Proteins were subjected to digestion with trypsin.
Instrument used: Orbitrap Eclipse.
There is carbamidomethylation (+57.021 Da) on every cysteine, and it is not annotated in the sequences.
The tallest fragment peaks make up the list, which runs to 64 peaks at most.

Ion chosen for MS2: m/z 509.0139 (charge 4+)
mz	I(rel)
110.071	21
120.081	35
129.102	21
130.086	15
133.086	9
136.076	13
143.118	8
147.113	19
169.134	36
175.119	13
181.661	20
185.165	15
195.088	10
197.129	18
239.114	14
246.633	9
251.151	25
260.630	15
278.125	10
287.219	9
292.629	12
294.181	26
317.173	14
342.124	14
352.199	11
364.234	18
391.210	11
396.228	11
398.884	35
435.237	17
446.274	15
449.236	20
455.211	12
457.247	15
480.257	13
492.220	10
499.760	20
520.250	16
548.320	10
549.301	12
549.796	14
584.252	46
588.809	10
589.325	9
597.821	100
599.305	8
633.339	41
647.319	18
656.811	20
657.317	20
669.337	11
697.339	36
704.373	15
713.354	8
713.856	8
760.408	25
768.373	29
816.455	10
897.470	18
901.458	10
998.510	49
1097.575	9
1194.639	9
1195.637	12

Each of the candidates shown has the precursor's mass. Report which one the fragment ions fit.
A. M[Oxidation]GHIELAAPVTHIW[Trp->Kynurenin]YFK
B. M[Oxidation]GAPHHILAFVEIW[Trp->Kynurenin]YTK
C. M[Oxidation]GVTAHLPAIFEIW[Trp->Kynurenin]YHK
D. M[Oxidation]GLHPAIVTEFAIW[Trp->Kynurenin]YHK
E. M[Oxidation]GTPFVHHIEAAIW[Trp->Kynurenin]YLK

(A)

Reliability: probable, 90%
Peak identities: imm H (110.071) | imm F (120.081) | y1-H2O (129.102) | y1-NH3 (130.086) | imm Y (136.076) | y1 (147.113) | internal-PV-CO (169.134) | internal-GH (195.088) | internal-PV (197.129) | internal-TH (239.114) | internal-HI (251.151) | b3-CH4SO (278.125) | b5²⁺ (292.629) | y2 (294.181) | b3 (342.124) | internal-THI (352.199) | b4-CH4SO (391.210) | y9³⁺ (398.884) | internal-PVTH (435.237) | y6²⁺ (449.236) | b4 (455.211) | y3 (457.247) | y7²⁺ (499.760) | b5-CH4SO (520.250) | internal-PVTHI (548.320) | y8²⁺ (549.301) | b5 (584.252) | y9-H2O²⁺ (588.809) | y9²⁺ (597.821) | y10²⁺ (633.339) | y4 (647.319) | a6 (669.337) | b6 (697.339) | b7-CH4SO (704.373) | y5 (760.408) | b7 (768.373) | y6 (897.470) | y7 (998.510) | y8 (1097.575) | y9 (1194.639) | y9 M+1 (1195.637)